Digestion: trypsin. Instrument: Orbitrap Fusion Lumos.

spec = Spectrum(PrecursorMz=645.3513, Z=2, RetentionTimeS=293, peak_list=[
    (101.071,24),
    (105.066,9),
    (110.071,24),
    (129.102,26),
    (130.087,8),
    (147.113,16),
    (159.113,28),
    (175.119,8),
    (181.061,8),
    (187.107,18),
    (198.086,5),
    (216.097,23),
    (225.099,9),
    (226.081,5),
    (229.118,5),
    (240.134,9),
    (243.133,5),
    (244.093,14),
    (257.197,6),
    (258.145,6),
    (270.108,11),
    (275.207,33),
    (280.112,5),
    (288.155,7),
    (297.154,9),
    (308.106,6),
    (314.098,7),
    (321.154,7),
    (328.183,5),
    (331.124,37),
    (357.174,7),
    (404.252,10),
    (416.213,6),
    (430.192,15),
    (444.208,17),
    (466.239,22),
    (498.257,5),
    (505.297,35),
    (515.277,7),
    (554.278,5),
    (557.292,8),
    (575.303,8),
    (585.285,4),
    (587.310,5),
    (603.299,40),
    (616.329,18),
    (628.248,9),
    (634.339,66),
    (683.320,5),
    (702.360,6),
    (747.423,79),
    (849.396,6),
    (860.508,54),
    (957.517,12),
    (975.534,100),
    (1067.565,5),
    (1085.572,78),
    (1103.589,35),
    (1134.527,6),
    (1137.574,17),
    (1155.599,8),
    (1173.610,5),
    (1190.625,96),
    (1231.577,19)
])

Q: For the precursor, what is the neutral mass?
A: 1288.688 Da; that is (m/z − 1.00728) times 2.

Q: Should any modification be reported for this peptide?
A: Negative.

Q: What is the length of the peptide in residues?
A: It has 11 residues.

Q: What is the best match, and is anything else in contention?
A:
1) VSQDLIETEKK: 99%

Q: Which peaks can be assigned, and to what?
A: 101.071 -> imm(Q), 129.102 -> y1-H2O, 130.087 -> y1-NH3, 147.113 -> y1, 159.113 -> a2, 187.107 -> b2, 198.086 -> SQ-H2O internal, 216.097 -> SQ internal, 229.118 -> DL internal, 240.134 -> EK-H2O internal, 243.133 -> IE internal, 244.093 -> QD internal, 257.197 -> y2-H2O, 258.145 -> EK internal, 275.207 -> y2, 297.154 -> b3-H2O, 331.124 -> SQD internal, 357.174 -> QDL internal, 404.252 -> y3, 430.192 -> b4, 444.208 -> SQDL internal, 505.297 -> y4, 616.329 -> y5-H2O, 634.339 -> y5, 747.423 -> y6, 860.508 -> y7, 957.517 -> y8-H2O, 975.534 -> y8, 1085.572 -> y9-H2O, 1103.589 -> y9, 1190.625 -> y10

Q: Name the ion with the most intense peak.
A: The peak at m/z 975.534 is the ion y8, which here means the last 8 residues (DLIETEKK), charge 1+.

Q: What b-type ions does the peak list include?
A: b2 and b4.

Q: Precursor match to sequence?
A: Calculated m/z 645.3510 implies an error of +0.5 ppm.